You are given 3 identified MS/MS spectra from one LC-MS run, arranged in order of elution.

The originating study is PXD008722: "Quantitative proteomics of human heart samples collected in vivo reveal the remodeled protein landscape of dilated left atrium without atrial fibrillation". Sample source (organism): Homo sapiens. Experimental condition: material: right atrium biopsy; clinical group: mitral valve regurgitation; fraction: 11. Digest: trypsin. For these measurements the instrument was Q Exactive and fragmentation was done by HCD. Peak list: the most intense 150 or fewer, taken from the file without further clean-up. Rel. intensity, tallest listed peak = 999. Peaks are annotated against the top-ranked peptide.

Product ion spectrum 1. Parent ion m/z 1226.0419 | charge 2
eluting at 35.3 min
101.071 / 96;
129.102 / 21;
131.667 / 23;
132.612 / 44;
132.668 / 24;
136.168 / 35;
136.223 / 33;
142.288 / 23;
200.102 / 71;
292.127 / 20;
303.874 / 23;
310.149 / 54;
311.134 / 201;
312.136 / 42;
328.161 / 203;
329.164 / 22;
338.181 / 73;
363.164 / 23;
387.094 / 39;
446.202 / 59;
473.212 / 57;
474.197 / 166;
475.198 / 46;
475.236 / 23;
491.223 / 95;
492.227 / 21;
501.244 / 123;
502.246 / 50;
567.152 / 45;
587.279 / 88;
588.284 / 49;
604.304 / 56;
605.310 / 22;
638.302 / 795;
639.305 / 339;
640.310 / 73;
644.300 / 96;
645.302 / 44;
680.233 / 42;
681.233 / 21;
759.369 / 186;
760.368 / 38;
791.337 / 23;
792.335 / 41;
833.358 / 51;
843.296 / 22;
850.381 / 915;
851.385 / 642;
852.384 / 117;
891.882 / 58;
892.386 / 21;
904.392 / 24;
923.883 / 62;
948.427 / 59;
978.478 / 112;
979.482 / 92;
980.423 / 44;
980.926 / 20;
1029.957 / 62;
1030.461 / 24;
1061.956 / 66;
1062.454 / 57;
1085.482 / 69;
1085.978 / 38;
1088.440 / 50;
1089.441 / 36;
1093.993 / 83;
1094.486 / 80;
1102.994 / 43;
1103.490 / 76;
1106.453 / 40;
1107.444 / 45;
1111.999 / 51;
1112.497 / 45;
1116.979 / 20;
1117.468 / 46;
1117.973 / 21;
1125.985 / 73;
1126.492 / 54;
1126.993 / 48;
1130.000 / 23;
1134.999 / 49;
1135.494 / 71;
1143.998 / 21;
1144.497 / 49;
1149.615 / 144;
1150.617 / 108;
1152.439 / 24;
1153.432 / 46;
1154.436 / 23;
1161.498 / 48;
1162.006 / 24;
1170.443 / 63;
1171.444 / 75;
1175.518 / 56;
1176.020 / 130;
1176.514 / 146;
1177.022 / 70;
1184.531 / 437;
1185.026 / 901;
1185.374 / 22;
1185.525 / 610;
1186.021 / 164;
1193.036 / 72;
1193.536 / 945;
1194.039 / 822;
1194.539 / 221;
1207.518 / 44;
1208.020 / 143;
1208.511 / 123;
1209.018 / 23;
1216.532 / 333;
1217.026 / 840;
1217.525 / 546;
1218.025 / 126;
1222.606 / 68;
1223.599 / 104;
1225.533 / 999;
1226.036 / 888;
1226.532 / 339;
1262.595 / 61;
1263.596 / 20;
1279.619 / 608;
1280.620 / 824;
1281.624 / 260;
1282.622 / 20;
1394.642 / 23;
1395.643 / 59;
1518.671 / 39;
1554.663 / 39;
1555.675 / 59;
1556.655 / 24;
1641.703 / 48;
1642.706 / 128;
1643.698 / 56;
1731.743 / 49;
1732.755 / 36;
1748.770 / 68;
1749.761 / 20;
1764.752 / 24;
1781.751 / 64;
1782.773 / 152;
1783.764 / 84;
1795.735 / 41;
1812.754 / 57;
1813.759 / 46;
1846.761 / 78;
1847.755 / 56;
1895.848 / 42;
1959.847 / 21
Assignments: 338.181 = y_2; 501.244 = y_3; 638.302 = y_4; 850.381 = y_6; 978.478 = y_7; 1222.606 = y_9; 1279.619 = y_10; 1394.642 = y_11; 1554.663 = y_12; 1641.703 = y_13; 200.102 = b_2; 328.161 = b_3; 491.223 = b_4; 604.304 = b_5; 1170.443 = b_10; 833.358 = y_6-NH3; 1262.595 = y_10-NH3; 1116.979 = y_18-NH3++; 310.149 = b_3-H2O; 311.134 = b_3-NH3; 473.212 = b_4-H2O; 474.197 = b_4-NH3; 587.279 = b_5-NH3; 644.300 = b_6-NH3; 791.337 = b_7-NH3; 1106.453 = b_10-CH4SO; 1152.439 = b_10-H2O; 1153.432 = b_10-NH3; 1125.985 = b_19-NH3++; 101.071 = a_1; 1193.036 = precursor-CH4SO++; 1216.532 = precursor-NH3++; 363.164 = internal AQY; 312.136 = b_3-NH3 isotope; 329.164 = b_3 isotope; 475.198 = b_4-NH3 isotope; 492.227 = b_4 isotope; 502.246 = y_3 isotope; 588.284 = b_5-NH3 isotope; 605.310 = b_5 isotope; 639.305 = y_4 isotope; 640.310 = y_4 2nd isotope; 645.302 = b_6-NH3 isotope; 792.335 = b_7-NH3 isotope; 851.385 = y_6 isotope; 852.384 = y_6 2nd isotope; 979.482 = y_7 isotope; 1126.492 = b_19-NH3++ isotope; 1126.993 = b_19-NH3++ 2nd isotope; 1154.436 = b_10-NH3 isotope; 1171.444 = b_10 isotope; 1193.536 = precursor-CH4SO++ isotope; 1194.039 = precursor-CH4SO++ 2nd isotope; 1194.539 = precursor-CH4SO++ 3rd isotope; 1217.026 = precursor-NH3++ isotope; 1217.525 = precursor-NH3++ 2nd isotope; 1218.025 = precursor-NH3++ 3rd isotope; 1223.599 = y_9 isotope; 1263.596 = y_10-NH3 isotope; 1280.620 = y_10 isotope; 1281.624 = y_10 2nd isotope; 1282.622 = y_10 3rd isotope; 1395.643 = y_11 isotope; 1555.675 = y_12 isotope; 1642.706 = y_13 isotope; 1643.698 = y_13 2nd isotope
Top candidate: QAQYLGM(ox)SC(cam)DGPFKPDHYRY as its M+2 isotope
Est. probability: 99%

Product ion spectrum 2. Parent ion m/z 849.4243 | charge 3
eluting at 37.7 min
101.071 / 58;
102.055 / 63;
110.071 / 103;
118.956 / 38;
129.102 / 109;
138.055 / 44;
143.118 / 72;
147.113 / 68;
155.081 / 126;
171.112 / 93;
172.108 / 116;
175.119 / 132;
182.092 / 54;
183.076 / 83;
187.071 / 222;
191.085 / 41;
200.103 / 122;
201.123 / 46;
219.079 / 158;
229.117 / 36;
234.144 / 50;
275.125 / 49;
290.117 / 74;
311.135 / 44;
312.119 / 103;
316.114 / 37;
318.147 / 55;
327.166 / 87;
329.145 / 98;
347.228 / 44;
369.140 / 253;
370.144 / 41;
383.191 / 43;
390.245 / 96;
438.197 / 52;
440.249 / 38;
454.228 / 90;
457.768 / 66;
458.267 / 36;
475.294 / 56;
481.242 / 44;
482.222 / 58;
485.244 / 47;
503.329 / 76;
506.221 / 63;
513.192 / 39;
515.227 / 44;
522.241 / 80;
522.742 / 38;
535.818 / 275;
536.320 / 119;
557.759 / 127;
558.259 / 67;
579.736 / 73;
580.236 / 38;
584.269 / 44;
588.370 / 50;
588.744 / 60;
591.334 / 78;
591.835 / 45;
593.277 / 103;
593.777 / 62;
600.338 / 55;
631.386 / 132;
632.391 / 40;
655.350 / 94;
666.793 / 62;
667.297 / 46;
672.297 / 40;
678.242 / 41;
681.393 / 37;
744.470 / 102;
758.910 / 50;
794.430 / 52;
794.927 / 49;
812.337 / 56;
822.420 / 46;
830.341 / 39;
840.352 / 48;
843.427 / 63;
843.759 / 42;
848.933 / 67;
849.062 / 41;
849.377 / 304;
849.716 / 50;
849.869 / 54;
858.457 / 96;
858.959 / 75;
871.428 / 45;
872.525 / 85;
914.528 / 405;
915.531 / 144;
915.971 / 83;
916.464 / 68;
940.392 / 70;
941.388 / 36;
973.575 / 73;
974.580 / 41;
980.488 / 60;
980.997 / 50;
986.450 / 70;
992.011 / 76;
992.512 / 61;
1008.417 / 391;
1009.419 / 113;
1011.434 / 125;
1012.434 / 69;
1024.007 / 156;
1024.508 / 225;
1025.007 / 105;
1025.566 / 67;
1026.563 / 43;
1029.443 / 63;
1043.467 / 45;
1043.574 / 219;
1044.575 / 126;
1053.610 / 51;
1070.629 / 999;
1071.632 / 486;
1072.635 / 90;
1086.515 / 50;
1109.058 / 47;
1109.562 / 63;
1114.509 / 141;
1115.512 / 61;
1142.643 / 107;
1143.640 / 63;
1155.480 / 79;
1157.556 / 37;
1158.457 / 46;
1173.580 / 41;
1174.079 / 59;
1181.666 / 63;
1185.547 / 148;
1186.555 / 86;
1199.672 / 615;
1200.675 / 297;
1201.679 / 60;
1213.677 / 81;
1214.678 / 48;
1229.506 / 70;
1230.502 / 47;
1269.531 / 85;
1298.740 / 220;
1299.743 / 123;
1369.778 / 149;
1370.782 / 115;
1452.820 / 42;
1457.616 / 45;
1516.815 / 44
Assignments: 175.119 = y_1; 390.245 = y_3; 503.329 = y_4; 631.386 = y_5; 744.470 = y_6; 872.525 = y_7; 973.575 = y_8; 1070.629 = y_9; 535.818 = y_9++; 1199.672 = y_10; 600.338 = y_10++; 1298.740 = y_11; 1369.778 = y_12; 1516.815 = y_13; 758.910 = y_13++; 794.430 = y_14++; 858.457 = y_16++; 915.971 = y_17++; 980.488 = y_18++; 1024.007 = y_19++; 1109.058 = y_21++; 1173.580 = y_22++; 200.103 = b_2; 329.145 = b_3; 1029.443 = b_11; 1053.610 = y_9-NH3; 1181.666 = y_10-H2O; 591.334 = y_10-H2O++; 1452.820 = y_13-CH4SO; 992.011 = y_19-CH4SO++; 182.092 = b_2-H2O; 183.076 = b_2-NH3; 311.135 = b_3-H2O; 312.119 = b_3-NH3; 369.140 = b_4-NH3; 481.242 = b_5-H2O; 482.222 = b_5-NH3; 812.337 = b_8-H2O; 940.392 = b_10-H2O; 1011.434 = b_11-H2O; 1229.506 = b_13-H2O; 1457.616 = b_15-H2O; 101.071 = a_1; 172.108 = a_2; 143.118 = internal GL-CO; 171.112 = internal GL; 187.071 = internal EG; 191.085 = internal AM(ox)-CO; 201.123 = internal LS; 219.079 = internal AM(ox); 229.117 = internal VE; 290.117 = internal AAM(ox); 318.147 = internal M(ox)AV; 327.166 = internal PTQ; 440.249 = internal PTQI; 681.393 = internal PTQIQL; 102.055 = imm. E; 370.144 = b_4-NH3 isotope; 536.320 = y_9++ isotope; 591.835 = y_10-H2O++ isotope; 632.391 = y_5 isotope; 794.927 = y_14++ isotope; 858.959 = y_16++ isotope; 941.388 = b_10-H2O isotope; 974.580 = y_8 isotope; 980.997 = y_18++ isotope; 992.512 = y_19-CH4SO++ isotope; 1012.434 = b_11-H2O isotope; 1024.508 = y_19++ isotope; 1025.007 = y_19++ 2nd isotope; 1071.632 = y_9 isotope; 1072.635 = y_9 2nd isotope; 1109.562 = y_21++ isotope; 1174.079 = y_22++ isotope; 1200.675 = y_10 isotope; 1201.679 = y_10 2nd isotope; 1230.502 = b_13-H2O isotope; 1299.743 = y_11 isotope; 1370.782 = y_12 isotope
Top candidate: QAEGLSEDGAAM(ox)AVEPTQIQLSKR as its M+1 isotope
Est. probability: 99%

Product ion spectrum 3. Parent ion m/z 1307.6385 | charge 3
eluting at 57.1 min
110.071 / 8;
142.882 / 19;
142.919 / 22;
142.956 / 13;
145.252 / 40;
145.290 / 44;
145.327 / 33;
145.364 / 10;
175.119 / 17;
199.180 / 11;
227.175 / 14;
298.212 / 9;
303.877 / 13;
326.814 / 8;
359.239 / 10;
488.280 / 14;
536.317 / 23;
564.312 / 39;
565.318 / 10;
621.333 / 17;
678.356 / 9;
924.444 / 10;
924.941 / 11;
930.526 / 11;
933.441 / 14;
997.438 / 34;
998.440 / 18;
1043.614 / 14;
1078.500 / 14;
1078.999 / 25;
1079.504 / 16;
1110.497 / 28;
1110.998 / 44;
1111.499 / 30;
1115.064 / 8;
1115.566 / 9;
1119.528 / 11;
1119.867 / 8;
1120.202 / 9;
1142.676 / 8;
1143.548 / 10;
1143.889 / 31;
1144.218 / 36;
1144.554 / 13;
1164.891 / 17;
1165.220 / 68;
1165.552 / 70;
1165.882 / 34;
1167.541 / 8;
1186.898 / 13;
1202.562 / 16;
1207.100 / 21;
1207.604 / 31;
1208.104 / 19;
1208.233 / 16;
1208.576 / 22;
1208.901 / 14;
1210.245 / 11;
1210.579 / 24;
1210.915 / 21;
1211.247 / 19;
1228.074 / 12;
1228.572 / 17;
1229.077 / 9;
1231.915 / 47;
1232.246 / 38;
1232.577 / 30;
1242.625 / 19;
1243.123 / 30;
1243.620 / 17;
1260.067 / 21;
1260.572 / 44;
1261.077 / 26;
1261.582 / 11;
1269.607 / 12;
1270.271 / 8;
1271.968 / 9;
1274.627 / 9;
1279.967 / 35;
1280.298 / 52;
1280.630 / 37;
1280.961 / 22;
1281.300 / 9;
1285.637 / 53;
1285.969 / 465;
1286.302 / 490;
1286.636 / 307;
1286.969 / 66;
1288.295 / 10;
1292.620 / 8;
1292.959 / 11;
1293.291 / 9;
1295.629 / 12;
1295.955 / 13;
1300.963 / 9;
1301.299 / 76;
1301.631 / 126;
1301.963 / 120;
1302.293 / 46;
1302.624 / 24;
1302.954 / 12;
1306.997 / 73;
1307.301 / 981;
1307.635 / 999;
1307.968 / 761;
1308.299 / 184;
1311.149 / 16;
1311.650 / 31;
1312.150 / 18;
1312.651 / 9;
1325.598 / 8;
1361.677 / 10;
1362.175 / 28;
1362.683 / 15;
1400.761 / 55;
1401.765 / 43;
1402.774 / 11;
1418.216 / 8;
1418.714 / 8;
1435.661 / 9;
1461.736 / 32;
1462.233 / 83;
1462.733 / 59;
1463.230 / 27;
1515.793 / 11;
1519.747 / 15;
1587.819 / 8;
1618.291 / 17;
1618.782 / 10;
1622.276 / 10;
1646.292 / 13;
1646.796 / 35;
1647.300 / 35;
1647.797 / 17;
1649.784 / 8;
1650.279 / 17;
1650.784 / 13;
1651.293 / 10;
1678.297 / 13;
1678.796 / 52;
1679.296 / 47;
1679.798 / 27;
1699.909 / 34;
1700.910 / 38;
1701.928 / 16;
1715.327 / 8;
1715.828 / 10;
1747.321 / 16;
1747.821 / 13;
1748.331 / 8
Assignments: 175.119 = y_1; 359.239 = y_3; 488.280 = y_4; 930.526 = y_8; 1043.614 = y_9; 1142.676 = y_10; 1400.761 = y_12; 1515.793 = y_13; 1699.909 = y_15; 1207.100 = y_21++; 1242.625 = y_22++; 1311.149 = y_23++; 1361.677 = y_24++; 1418.216 = y_25++; 1461.736 = y_26++; 1649.784 = y_30++; 1678.297 = y_31++; 227.175 = b_2; 298.212 = b_3; 564.312 = b_5; 621.333 = b_6; 678.356 = b_7; 997.438 = b_10; 1435.661 = b_14; 924.444 = b_18++; 1110.497 = b_21++; 1202.562 = b_23++; 1260.067 = b_24++; 1646.292 = y_31-CH4SO++; 933.441 = b_10-CH4SO; 199.180 = a_2; 536.317 = a_5; 1285.637 = precursor-CH4SO+++; 1300.963 = precursor-H2O+++; 1301.299 = precursor-NH3+++; 110.071 = imm. H; 565.318 = b_5 isotope; 924.941 = b_18++ isotope; 998.440 = b_10 isotope; 1110.998 = b_21++ isotope; 1111.499 = b_21++ 2nd isotope; 1207.604 = y_21++ isotope; 1208.104 = y_21++ 2nd isotope; 1243.123 = y_22++ isotope; 1243.620 = y_22++ 2nd isotope; 1260.572 = b_24++ isotope; 1261.077 = b_24++ 2nd isotope; 1261.582 = b_24++ 3rd isotope; 1285.969 = precursor-CH4SO+++ isotope; 1286.302 = precursor-CH4SO+++ 2nd isotope; 1286.636 = precursor-CH4SO+++ 3rd isotope; 1301.631 = precursor-NH3+++ isotope; 1301.963 = precursor-NH3+++ 2nd isotope; 1302.293 = precursor-NH3+++ 3rd isotope; 1311.650 = y_23++ isotope; 1312.150 = y_23++ 2nd isotope; 1312.651 = y_23++ 3rd isotope; 1362.175 = y_24++ isotope; 1362.683 = y_24++ 2nd isotope; 1401.765 = y_12 isotope; 1402.774 = y_12 2nd isotope; 1418.714 = y_25++ isotope; 1462.233 = y_26++ isotope; 1462.733 = y_26++ 2nd isotope; 1463.230 = y_26++ 3rd isotope; 1646.796 = y_31-CH4SO++ isotope; 1647.300 = y_31-CH4SO++ 2nd isotope; 1647.797 = y_31-CH4SO++ 3rd isotope; 1650.279 = y_30++ isotope; 1650.784 = y_30++ 2nd isotope; 1651.293 = y_30++ 3rd isotope; 1678.796 = y_31++ isotope; 1679.296 = y_31++ 2nd isotope; 1679.798 = y_31++ 3rd isotope; 1700.910 = y_15 isotope
Top candidate: LLAEHGGGM(ox)DSLTHAGQRPC(cam)DLADEEVLSLLEELAR as its M+2 isotope
Est. probability: 99%